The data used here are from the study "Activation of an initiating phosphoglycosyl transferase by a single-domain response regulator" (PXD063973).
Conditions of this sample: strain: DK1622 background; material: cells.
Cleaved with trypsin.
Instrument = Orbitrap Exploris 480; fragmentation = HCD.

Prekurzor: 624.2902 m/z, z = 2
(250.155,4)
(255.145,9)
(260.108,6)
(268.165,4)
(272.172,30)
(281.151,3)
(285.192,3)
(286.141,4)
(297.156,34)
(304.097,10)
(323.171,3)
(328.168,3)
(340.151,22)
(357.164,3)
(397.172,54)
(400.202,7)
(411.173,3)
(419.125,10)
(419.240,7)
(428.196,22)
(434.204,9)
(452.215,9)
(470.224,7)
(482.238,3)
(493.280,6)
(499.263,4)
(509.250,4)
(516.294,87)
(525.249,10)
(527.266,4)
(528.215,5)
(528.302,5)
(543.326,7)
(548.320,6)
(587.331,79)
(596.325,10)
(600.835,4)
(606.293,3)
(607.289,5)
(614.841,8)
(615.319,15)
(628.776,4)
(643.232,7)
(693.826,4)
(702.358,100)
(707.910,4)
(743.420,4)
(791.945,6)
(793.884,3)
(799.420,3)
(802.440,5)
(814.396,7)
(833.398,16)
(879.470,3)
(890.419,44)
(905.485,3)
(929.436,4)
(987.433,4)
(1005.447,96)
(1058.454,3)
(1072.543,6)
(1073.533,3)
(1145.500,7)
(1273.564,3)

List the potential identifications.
{"ELDGMDAPFPR": "very strong, 99%"}

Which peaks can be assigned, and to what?
  255.145 y2-17
  272.172 y2
  286.141 int LDG
  304.097 int DGM
  340.151 b3-18
  397.172 b4-18
  419.125 int DGMD
  419.240 y3
  499.263 y4-17
  516.294 y4
  528.215 b5-18
  587.331 y5
  702.358 y6
  833.398 y7
  890.419 y8
  987.433 y9-18
  1005.447 y9

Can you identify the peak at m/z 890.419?
That's y8 at m/z 890.419, in other words the last 8 residues (GMDAPFPR), charge 1+.

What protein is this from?
diguanylate cyclase (MXAN_4463, Q1D3Y9), residues 211 to 221.

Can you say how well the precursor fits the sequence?
The theoretical m/z is 624.2899, which gives an error of +0.5 ppm.